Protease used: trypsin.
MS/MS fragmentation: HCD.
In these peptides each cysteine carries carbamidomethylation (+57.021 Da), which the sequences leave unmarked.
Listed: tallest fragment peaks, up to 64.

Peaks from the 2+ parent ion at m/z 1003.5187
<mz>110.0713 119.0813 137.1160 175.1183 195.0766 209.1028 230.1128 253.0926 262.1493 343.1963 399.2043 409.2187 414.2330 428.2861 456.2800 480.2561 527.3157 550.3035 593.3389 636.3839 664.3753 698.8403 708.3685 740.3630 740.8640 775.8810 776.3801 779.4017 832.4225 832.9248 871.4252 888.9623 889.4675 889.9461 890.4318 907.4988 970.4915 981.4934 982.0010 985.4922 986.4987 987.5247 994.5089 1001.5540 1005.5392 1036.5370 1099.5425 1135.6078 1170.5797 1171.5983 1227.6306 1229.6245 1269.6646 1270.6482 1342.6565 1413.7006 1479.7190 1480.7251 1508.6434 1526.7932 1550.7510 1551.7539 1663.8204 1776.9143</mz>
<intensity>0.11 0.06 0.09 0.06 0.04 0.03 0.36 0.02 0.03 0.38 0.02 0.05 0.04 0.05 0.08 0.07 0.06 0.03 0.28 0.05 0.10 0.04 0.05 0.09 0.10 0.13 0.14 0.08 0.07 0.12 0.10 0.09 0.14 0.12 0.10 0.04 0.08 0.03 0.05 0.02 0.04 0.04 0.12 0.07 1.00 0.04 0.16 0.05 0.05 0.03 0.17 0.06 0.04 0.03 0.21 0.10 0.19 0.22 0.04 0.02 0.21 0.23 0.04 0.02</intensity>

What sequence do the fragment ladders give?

From precursor m/z 1003.5187 and charge 2+, the neutral mass comes to 2005.023 Da.

Reading from the C-terminal end, the y series starts at water plus a proton (19.018):
y1 175.1183: +156.1005 = R
y2 262.1493: +87.0310 = S
y3 409.2187: +147.0694 = F
y4 480.2561: +71.0374 = A
y5 593.3389: +113.0828 = L/I
y6 708.3685: +115.0296 = D
y7 871.4252: +163.0567 = Y
y8 970.4915: +99.0663 = V
y9 1099.5425: +129.0510 = E
y10 1227.6306: +128.0881 = K
y11 1342.6565: +115.0259 = D
y12 1479.7190: +137.0625 = H
y13 1550.7510: +71.0320 = A
y14 1663.8204: +113.0694 = L/I
y15 1776.9143: +113.0939 = L/I
From the last y ion to the whole peptide (MH+): 229.12 = perhaps Q + T (order unknown)

Beginning at a proton (1.007), read the b ions from the N-terminus:
b2 230.1128: +229.1055 = perhaps Q + T (order unknown)
b3 343.1963: +113.0835 = L/I
b4 456.2800: +113.0837 = L/I
b5 527.3157: +71.0357 = A
b6 664.3753: +137.0596 = H
b7 779.4017: +115.0264 = D
b8 907.4988: +128.0971 = K
b9 1036.5370: +129.0382 = E
b10 1135.6078: +99.0708 = V
b12 1413.7006: +278.0928 = perhaps D + Y, or F + M, or M + M(+15.99) (order unknown)
b13 1526.7932: +113.0926 = L/I

What the steps support is <gap 229.1055>LLAHDKEVYDLAFSR; they leave the rest open. L is written for L/I.

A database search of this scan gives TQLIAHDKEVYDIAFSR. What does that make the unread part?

TQ accounts for the 229.1055 gap (calc. 229.106).
Whole peptide: calculated 2005.027 Da, measured 2005.023.

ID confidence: firm
Assigned peaks:
110.07  imm(H)
175.12  y1
209.10  internal AH
230.11  b2
253.09  internal HD
262.15  y2
343.20  b3
409.22  y3
428.29  a4
456.28  b4
480.26  y4
527.32  b5
593.34  y5
636.38  a6
664.38  b6
698.84  b12-NH3^2
708.37  y6
740.36  y12^2
740.86  y12^2 13C
775.88  y13^2
776.38  y13^2 13C
779.40  b7
832.42  y14^2
832.92  y14^2 13C
871.43  y7
888.96  y15^2
889.47  y15^2 13C
907.50  b8
970.49  y8
994.51  precursor-H2O^2
1036.54  b9
1099.54  y9
1135.61  b10
1227.63  y10
1342.66  y11
1413.70  b12
1479.72  y12
1480.73  y12 13C
1526.79  b13
1550.75  y13
1551.75  y13 13C
1663.82  y14
1776.91  y15